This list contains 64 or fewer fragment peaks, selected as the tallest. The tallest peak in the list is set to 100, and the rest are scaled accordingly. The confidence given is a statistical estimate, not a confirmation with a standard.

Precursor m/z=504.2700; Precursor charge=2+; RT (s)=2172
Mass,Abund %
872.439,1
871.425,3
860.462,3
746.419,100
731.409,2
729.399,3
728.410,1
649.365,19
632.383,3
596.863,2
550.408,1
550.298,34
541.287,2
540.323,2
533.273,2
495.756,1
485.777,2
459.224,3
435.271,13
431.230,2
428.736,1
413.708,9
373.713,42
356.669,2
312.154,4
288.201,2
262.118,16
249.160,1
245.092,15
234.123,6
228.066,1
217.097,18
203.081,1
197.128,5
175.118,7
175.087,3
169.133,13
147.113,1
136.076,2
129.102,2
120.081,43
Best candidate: FNPVDFIR, near certain, 99%
Precursor error: +1.8 ppm | Share of listed intensity explained: 84% | Bonds covered: 7 of 7 | Protein match: Dihydrodipicolinate synthetase (Amuc_1946, B2UNP3) | Location: 151-158 | Species: Akkermansia muciniphila | Precursor neutral mass: 1006.525 Da | Order not fixed by the main ion series: none
Fragment ions:
mz,ion
175.118,y1 +R
288.201,y2 +I
435.271,y3 +F
550.298,y4 +D
649.365,y5 +V
746.419,y6 +P
373.713,y6++
860.462,y7 +N
262.118,b2 +FN
533.273,y4-NH3
728.410,y6-H2O
729.399,y6-NH3
245.092,b2-NH3
234.123,a2
495.756,prec-NH3++
169.133,internal-PV-CO
197.128,internal-PV
312.154,internal-PVD
459.224,internal-PVDF
120.081,imm F

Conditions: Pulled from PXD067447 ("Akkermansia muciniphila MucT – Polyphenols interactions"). Sample origin: Akkermansia muciniphila ATCC BAA-835. Sample details: strain: MucT (ATCC BAA-835); material: cells; medium: basal medium; treatment: vehicle control; time: 12 h. The protease used was trypsin. MS/MS on Orbitrap Exploris 480, fragmentation by HCD.